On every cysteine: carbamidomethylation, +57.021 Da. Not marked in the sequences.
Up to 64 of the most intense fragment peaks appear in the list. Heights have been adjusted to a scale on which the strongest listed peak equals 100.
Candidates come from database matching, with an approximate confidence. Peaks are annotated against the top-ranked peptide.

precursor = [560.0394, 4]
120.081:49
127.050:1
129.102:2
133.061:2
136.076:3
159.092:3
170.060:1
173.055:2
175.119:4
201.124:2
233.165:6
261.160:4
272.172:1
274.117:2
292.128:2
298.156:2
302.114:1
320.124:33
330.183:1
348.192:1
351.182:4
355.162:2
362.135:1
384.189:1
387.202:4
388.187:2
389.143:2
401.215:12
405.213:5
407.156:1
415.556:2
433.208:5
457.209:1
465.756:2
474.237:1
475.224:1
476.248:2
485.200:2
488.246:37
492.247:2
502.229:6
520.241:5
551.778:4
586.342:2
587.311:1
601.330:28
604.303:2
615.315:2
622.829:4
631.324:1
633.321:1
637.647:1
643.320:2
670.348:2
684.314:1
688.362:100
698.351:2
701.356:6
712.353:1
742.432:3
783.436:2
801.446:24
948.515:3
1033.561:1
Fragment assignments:
- 175.12: y1
- 476.25: y4
- 604.30: y5
- 701.36: y6
- 351.18: y6²⁺
- 712.35: b12²⁺
- 136.08: imm. Y
- 159.09: imm. W
Call: KHPPETIWVDGYIPQTEAR, probability 90%
Modifications: none | Mass error: +0.4 ppm | Cleavages seen: 5 of 18 | Order not shown by the fragments: K1-Y12, T16-A18
Probably mixed in: GDFLSISPER, charge 2, m/z 560.78; its peaks: b2 173.06, b3 320.12, y3 401.22, b4 433.21, y4 488.25, b5 520.24, y5 601.33, b6 633.32, y6 688.36, y7 801.45, y8 948.52

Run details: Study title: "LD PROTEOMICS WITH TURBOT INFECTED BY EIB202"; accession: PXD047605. In terms of species, the sample is from Scophthalmus maximus. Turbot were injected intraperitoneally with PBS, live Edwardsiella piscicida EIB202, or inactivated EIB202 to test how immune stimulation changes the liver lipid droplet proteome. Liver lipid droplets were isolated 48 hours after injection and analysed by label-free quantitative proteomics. The sample: material: liver lipid droplets; time: 48 hours post-injection; treatment: PBS injection (control). Proteins were digested with trypsin. Spectra were acquired by HCD fragmentation; the instrument was Q Exactive HF.